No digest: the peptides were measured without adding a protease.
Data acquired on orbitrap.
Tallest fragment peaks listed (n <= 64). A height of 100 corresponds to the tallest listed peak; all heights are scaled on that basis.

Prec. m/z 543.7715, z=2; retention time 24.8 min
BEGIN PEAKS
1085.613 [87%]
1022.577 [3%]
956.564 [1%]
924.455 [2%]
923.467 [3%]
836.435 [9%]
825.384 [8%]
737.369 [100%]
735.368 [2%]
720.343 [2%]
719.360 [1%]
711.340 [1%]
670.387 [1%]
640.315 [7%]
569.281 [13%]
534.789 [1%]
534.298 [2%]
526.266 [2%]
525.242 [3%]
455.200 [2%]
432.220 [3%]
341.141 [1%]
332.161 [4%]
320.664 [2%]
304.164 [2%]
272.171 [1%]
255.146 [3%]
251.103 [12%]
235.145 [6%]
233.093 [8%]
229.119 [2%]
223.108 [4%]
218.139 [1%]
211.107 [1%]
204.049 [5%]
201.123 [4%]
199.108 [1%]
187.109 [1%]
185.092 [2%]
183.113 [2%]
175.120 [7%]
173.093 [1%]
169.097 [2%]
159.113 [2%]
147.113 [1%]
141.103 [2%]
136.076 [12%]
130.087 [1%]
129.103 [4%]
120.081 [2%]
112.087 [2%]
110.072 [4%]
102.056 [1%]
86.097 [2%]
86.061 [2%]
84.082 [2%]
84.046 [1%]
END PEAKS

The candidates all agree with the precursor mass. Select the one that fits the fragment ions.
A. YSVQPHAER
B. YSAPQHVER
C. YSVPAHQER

C - YSVPAHQER.

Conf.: confident
Matched peaks: immonium E-H2O = 84.046, immonium E = 102.056, immonium H = 110.072, immonium R-NH3 = 112.087, immonium Y = 136.076, internal-PA-CO = 141.103, internal-SV-CO = 159.113, internal-PA = 169.097, y1+ = 175.120, internal-SV = 187.109, a2+ = 223.108, b2-H2O+ = 233.093, b2+ = 251.103, y2+ = 304.164, y5++ = 320.664, b3-H2O+ = 332.161, y3+ = 432.220, y4+ = 569.281, y5+ = 640.315, y6-H2O+ = 719.360, y6-NH3+ = 720.343, y6+ = 737.369, y7+ = 836.435, y8+ = 923.467